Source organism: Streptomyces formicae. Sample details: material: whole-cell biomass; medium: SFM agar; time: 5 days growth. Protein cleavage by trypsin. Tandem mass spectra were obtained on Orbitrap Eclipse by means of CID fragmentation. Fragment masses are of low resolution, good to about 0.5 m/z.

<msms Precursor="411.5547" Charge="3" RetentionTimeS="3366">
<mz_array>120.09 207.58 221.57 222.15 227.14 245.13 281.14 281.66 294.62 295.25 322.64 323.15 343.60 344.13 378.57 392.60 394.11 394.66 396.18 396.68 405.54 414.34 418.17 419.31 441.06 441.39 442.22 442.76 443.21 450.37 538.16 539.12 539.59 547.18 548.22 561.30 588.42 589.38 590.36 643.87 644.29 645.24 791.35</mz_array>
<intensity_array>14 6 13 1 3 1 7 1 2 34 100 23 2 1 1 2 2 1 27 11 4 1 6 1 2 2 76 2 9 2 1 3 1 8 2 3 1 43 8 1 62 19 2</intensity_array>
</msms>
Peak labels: imm. F = 120.09 | b1++ = 221.57 | b2++ = 295.25 | y5++ = 322.64 | y6++ = 396.18 | parent-H2O+++ = 405.54 | y3 = 418.17 | y3 M+1 = 419.31 | b1 = 442.22 | y4 = 547.18 | y4 M+1 = 548.22 | a2 = 561.30 | b2 = 589.38 | b2 M+1 = 590.36 | y5 = 644.29 | y5 M+1 = 645.24 | y6 = 791.35
Matches:
1. [TMTpro]-HFPEGWR, probability 0.98
Calculated monoisotopic mass: 1231.6423 Da
Precursor error: -0.0 ppm
Explained intensity: 82%
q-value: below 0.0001
Order not fixed by the main ion series: G5-R7